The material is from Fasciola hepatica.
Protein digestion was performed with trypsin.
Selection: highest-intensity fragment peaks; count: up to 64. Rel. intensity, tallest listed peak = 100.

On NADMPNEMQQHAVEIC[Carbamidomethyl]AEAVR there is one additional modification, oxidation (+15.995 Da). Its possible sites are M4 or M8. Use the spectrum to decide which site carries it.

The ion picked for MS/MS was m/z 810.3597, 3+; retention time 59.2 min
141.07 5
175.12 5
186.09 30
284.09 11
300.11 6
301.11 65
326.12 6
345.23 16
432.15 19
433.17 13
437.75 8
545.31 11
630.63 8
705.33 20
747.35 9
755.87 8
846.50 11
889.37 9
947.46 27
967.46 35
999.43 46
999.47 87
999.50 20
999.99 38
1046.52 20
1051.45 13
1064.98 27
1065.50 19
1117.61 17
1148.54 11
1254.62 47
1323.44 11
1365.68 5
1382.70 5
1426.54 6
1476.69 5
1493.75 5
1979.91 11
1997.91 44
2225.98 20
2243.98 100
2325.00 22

The fragment evidence, b4 at 432.15, y17++ at 999.47 and y17 at 1997.91, agrees with M8 but not with M4. The modification is located at M8, i.e. NADMPNEM[Oxidation]QQHAVEIC[Carbamidomethyl]AEAVR.

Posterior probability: 99%
Assignments:
175.12	y1
345.23	y3
545.31	y5
705.33	y6
947.46	y8
1046.52	y9
1254.62	y11
1382.70	y12
755.87	y13++
1997.91	y17
999.47	y17++
1064.98	y18++
2243.98	y19
186.09	b2
301.11	b3
432.15	b4
1365.68	y12-NH3
747.35	y13-NH3++
1979.91	y17-H2O
967.46	y17-CH4SO++
2225.98	y19-H2O
284.09	b3-NH3